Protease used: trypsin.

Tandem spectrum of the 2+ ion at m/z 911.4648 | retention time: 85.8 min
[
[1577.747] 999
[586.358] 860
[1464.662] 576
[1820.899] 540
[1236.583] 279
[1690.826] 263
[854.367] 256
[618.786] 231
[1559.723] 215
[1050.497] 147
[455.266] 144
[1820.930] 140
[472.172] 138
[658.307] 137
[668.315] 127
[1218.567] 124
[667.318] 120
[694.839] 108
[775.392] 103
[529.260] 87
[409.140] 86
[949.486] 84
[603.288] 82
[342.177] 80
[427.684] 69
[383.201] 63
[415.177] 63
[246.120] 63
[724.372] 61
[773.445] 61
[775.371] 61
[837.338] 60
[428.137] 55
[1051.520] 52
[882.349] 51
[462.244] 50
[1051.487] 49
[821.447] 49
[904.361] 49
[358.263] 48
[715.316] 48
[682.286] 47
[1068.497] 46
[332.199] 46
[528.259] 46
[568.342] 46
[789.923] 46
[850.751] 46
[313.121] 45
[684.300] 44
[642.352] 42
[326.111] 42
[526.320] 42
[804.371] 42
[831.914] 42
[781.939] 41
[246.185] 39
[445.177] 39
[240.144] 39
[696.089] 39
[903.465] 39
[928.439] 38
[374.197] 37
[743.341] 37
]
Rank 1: ENNNPERPVWPMIIL - confident, 99%
Modifications: none; Formula: C82H128N22O23S; Error: -5.1 ppm; Share of listed intensity explained: 62%; Bond coverage: 9 of 14; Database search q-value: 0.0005; Precursor neutral mass: 1820.915 Da
Peak assignments:
[
[1577.747] 999 (b13)
[586.358] 860 (y5)
[1464.662] 576 (b12)
[1820.899] 540 (?)
[1236.583] 279 (b10)
[1690.826] 263 (b14)
[854.367] 256 (b7)
[618.786] 231 (b10++)
[1559.723] 215 (b13-H2O)
[1050.497] 147 (b9)
[455.266] 144 (int(PMII))
[1820.930] 140 (?)
[472.172] 138 (b4)
[658.307] 137 (b11-H2O++)
[668.315] 127 (?)
[1218.567] 124 (b10-H2O)
[667.318] 120 (b11++)
[694.839] 108 (?)
[775.392] 103 (?)
[529.260] 87 (?)
[409.140] 86 (?)
[949.486] 84 (?)
[603.288] 82 (?)
[342.177] 80 (?)
[427.684] 69 (b7++)
[383.201] 63 (int(PER))
[415.177] 63 (int(WPM))
[246.120] 63 (?)
[724.372] 61 (?)
[773.445] 61 (?)
[775.371] 61 (?)
[837.338] 60 (b7-NH3)
[428.137] 55 (?)
[1051.520] 52 (?)
[882.349] 51 (?)
[462.244] 50 (?)
[1051.487] 49 (?)
[821.447] 49 (?)
[904.361] 49 (?)
[358.263] 48 (y3)
[715.316] 48 (?)
[682.286] 47 (?)
[1068.497] 46 (?)
[332.199] 46 (?)
[528.259] 46 (int(WPMI))
[568.342] 46 (?)
[789.923] 46 (y13++)
[850.751] 46 (?)
[313.121] 45 (?)
[684.300] 44 (?)
[642.352] 42 (?)
[326.111] 42 (?)
[526.320] 42 (?)
[804.371] 42 (?)
[831.914] 42 (?)
[781.939] 41 (?)
[246.185] 39 (?)
[445.177] 39 (?)
[240.144] 39 (?)
[696.089] 39 (?)
[903.465] 39 (?)
[928.439] 38 (?)
[374.197] 37 (?)
[743.341] 37 (?)
]